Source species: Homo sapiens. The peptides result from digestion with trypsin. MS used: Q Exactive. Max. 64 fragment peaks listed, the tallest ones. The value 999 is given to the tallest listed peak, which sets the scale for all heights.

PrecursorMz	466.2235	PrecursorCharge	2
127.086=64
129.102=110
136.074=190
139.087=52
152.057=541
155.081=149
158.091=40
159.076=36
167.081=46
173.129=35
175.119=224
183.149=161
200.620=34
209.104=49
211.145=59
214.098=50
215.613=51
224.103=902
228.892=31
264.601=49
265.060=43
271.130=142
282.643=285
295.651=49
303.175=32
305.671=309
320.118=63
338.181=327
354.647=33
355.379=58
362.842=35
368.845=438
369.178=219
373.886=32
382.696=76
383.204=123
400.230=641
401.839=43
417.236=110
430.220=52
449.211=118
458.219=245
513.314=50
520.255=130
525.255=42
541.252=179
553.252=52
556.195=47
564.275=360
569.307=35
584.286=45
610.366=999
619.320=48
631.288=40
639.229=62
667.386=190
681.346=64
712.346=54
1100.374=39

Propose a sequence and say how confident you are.
S[Phospho]PGPLPGAR
Estimated confidence: secure

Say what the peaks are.
y1: 175.119
y3: 303.175
y4: 400.230
y4^2: 200.620
y5: 513.314
y6: 610.366
y7: 667.386
b2: 265.060
y1-NH3: 158.091
y4-NH3: 383.204
b2-H3PO4: 167.081
b3-H3PO4: 224.103
p-H3PO4^2: 417.236

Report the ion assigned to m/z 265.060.
You are looking at b2 at m/z 265.060, which corresponds to the first 2 residues (SP), charge 1+.

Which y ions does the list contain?
y1, y3, y4, y5, y6 and y7.